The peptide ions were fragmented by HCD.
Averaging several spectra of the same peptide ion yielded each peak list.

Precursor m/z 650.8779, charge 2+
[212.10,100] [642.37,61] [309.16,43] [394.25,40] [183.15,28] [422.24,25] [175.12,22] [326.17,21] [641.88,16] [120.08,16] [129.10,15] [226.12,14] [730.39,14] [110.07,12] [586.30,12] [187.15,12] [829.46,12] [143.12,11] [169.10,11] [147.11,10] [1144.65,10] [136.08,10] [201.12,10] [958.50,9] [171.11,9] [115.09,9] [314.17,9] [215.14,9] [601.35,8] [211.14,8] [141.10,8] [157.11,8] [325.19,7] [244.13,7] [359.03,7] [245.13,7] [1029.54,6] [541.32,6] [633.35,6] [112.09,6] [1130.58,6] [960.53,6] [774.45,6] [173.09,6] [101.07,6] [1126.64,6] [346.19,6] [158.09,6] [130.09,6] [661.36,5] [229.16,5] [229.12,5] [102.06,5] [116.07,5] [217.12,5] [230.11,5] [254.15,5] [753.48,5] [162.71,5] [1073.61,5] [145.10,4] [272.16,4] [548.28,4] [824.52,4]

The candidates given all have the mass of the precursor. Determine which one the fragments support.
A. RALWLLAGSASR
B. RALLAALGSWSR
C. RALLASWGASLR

Candidate A.

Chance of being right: 99%
Annotation:
p-NH3++: 642.37
y1+: 175.12
p-H2O++: 641.88
y11+: 1144.65
y1-H2O+: 157.11
y2-NH3+: 245.13
R-NH3 immonium: 112.09
y9+: 960.53
y8+: 774.45
b11+: 1126.64
y1-NH3+: 158.09
y7+: 661.36
b6+: 753.48
y10+: 1073.61
y6+: 548.28
b7+: 824.52